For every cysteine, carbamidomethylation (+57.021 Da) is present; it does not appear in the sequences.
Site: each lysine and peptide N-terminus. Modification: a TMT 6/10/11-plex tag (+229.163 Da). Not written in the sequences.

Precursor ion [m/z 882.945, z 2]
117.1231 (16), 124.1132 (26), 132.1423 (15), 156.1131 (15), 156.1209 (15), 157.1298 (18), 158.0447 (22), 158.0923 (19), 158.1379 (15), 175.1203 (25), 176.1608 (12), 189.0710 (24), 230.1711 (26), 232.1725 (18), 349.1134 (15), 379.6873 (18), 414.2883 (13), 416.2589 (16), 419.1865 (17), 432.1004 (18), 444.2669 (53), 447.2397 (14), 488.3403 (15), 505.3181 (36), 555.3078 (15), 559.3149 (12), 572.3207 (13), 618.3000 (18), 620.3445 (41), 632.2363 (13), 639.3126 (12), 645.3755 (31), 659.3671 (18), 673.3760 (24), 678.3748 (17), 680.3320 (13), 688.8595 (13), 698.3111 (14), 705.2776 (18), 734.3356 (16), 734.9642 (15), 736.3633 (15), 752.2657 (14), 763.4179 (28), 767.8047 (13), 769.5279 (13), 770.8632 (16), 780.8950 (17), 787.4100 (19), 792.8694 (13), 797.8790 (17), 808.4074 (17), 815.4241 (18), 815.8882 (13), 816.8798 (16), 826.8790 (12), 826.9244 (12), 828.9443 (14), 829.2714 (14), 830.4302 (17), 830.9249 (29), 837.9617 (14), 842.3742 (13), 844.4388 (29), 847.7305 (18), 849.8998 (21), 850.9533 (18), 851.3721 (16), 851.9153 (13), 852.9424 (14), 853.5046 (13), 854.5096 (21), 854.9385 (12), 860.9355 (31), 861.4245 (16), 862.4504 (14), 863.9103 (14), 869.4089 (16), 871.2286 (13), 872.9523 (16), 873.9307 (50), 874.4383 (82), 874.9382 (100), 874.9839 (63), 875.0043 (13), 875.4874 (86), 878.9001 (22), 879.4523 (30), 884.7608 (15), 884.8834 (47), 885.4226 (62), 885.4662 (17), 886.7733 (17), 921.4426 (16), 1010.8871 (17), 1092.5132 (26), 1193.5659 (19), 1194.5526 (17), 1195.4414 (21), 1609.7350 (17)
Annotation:
* 505.32 = y2 +EK
* 620.34 = y3 +D
* 921.44 = y5 +WD
* 1092.51 = y7 +NG
* 1193.57 = y8 +T
* 444.27 = b2 +DV
* 572.32 = b3 +Q
* 673.38 = b4 +T
* 787.41 = b5 +N
* 844.44 = b6 +G
* 555.31 = b3-NH3
* 645.38 = a4
* 873.93 = p-H2O^2
* 874.44 = p-NH3^2
* 230.17 = intact tag
* 874.94 = p-NH3^2+i
Best candidate: DVQTNGWDDEK [almost certain, 99%]
Elemental formula: C70[13C]8H119N17[15N]2O27; Calculated monoisotopic mass: 1763.8732 Da; Matched intensity: 27%; Cleavages seen: 7 of 10; Measured neutral mass: 1763.875 Da

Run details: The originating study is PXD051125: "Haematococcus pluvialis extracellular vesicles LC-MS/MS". The study profiles the proteins of extracellular vesicles isolated from the culture medium of the microalga Haematococcus pluvialis at three growth stages (green vegetative motile, green nonmotile, red nonmotile cyst), grown under high light and sodium acetate stress. Two biological replicates per stage were TMT-labelled, pooled, and fractionated by HPLC before LC-MS/MS. Conditions of this sample: organism: Haematococcus pluvialis; material: extracellular vesicles from culture medium; treatment: high light (350 µmol/m2/s) and sodium acetate (45 mM) stress; extract: exosome protein extraction kit, tryptic peptides; method: TMT labelling, HPLC fractionation, LC-MS/MS. Digest: trypsin.